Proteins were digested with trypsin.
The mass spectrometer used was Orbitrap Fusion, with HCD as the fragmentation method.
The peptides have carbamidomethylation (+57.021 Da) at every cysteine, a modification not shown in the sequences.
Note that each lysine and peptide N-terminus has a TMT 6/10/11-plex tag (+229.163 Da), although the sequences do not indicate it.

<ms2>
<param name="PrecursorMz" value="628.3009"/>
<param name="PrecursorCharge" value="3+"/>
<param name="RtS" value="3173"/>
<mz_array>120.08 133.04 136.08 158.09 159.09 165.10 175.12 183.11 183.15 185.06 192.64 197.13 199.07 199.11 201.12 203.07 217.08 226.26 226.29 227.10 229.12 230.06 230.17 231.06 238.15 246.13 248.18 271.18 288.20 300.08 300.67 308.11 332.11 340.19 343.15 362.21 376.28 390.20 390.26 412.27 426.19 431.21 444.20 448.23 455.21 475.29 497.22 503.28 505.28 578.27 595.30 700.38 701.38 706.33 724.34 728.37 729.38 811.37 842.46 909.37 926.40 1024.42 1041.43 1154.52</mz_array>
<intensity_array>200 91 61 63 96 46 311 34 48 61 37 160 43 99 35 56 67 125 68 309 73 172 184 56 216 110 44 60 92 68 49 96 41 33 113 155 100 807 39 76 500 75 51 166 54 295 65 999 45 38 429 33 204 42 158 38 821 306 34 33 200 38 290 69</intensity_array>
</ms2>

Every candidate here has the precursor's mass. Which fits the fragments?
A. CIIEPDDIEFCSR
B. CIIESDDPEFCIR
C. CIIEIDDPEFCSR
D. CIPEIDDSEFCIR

D, which is CIPEIDDSEFCIR.

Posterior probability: 0.99
Marked peaks:
175.12 y1
288.20 y2
448.23 y3
595.30 y4
724.34 y5
811.37 y6
926.40 y7
1041.43 y8
1154.52 y9
390.20 b1
503.28 b2
729.38 b4
842.46 b5
158.09 y1-NH3
271.18 y2-NH3
431.21 y3-NH3
578.27 y4-NH3
706.33 y5-H2O
909.37 y7-NH3
362.21 a1
475.29 a2
701.38 a4
185.06 internal DS-H2O
199.07 internal SE-H2O
199.11 internal PE-CO
201.12 internal ID-CO
203.07 internal DS
217.08 internal SE
227.10 internal PE
229.12 internal ID
231.06 internal DD
308.11 internal FC
332.11 internal DSE
455.21 internal PEID
120.08 F immonium
133.04 C(cam) immonium
230.17 cleaved tag